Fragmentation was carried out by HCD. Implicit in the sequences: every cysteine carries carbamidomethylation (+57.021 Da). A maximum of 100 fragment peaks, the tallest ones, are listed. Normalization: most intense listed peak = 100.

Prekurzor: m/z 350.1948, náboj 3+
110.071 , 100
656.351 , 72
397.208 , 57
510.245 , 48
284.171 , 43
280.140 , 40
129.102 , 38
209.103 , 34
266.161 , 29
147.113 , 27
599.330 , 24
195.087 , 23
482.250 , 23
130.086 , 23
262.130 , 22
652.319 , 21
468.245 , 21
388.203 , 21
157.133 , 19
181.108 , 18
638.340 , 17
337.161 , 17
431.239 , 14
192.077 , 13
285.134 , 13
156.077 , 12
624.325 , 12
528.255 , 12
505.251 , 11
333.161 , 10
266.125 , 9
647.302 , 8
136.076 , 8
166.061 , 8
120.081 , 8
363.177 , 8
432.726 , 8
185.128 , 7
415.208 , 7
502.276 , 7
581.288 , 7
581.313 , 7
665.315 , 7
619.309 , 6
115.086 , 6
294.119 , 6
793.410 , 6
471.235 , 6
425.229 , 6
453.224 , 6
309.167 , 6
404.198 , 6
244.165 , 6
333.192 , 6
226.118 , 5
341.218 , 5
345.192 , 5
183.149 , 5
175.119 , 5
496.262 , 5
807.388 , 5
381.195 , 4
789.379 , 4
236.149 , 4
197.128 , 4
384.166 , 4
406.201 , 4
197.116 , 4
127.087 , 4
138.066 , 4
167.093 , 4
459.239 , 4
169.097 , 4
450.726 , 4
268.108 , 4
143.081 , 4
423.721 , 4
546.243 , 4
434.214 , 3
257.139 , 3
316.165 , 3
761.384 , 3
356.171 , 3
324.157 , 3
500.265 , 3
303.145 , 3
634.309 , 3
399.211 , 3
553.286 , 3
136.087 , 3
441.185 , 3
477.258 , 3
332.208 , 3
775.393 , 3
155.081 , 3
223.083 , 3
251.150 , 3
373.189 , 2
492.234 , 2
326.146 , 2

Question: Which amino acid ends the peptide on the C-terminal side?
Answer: K, lysine.

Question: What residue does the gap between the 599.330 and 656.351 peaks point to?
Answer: The difference is 57.021, which corresponds to glycine (G), residue mass 57.021.

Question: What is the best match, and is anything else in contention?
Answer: LAAHGPAFHK (0.99)

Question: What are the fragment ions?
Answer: {"imm. H": 110.071, "imm. F": 120.081, "y1-H2O": 129.102, "y1-NH3": 130.086, "y1": 147.113, "a2": 157.133, "b2": 185.128, "b4 2+": 197.116, "int. GPA": 226.118, "int. AHG": 266.125, "y2-H2O": 266.161, "int. AAH": 280.140, "y2": 284.171, "int. PAF": 316.165, "int. AAHG": 337.161, "int. AFH": 356.171, "int. AHGP": 363.177, "int. GPAF": 373.189, "y7 2+": 397.208, "y3": 431.239, "y8 2+": 432.726, "int. PAFH": 453.224, "y9 2+": 468.245, "y4": 502.276, "y5": 599.330, "y6": 656.351, "y7": 793.410}

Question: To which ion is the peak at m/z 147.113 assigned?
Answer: At m/z 147.113 the ion is y1, which denotes the last residue (K), charge 1+.

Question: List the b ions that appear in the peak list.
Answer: b2 and b4.